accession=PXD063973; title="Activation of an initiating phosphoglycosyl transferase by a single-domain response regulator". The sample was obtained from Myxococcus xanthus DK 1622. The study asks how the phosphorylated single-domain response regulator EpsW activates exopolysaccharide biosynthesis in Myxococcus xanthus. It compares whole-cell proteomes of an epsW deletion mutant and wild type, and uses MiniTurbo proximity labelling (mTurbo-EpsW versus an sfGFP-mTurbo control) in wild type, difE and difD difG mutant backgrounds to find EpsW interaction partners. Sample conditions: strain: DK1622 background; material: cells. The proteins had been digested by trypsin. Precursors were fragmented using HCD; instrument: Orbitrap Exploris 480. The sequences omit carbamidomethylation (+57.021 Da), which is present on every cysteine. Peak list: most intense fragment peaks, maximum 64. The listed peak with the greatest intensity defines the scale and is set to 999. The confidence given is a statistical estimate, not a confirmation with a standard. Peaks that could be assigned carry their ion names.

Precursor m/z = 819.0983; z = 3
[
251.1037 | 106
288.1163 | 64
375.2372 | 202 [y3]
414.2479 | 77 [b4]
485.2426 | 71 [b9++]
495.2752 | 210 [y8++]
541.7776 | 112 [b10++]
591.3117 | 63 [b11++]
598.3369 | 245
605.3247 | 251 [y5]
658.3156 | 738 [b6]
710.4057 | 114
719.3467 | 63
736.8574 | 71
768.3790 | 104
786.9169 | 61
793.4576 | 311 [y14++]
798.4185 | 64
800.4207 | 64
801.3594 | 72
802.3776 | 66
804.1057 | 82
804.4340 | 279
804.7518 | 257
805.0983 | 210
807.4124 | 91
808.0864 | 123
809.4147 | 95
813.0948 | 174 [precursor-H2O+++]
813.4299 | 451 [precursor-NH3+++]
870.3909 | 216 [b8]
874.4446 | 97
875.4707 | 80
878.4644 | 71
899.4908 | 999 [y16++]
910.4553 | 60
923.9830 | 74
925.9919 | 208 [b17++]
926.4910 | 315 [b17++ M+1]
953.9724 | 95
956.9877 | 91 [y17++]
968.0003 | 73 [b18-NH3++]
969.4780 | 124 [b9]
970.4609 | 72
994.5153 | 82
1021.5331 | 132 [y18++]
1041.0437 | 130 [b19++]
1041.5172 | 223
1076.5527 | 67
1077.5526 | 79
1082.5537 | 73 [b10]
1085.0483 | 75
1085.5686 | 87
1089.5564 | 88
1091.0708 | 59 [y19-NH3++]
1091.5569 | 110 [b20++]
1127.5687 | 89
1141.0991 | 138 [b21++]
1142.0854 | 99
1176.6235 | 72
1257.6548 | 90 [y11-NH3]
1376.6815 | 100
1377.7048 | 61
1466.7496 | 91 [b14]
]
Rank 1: GSLREDPDVIVVGELRDTETVR 0.99
Modified residues: none
Formula: C103H175N31O38
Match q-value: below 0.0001
From protein: Twitching motility protein (MXAN_6705, Q1CXQ1)
Species: Myxococcus xanthus
Measured neutral mass: 2454.273 Da
Order not shown by the fragments: G1-R4, P7-D8, V12-E14, L15-D17, T18-E19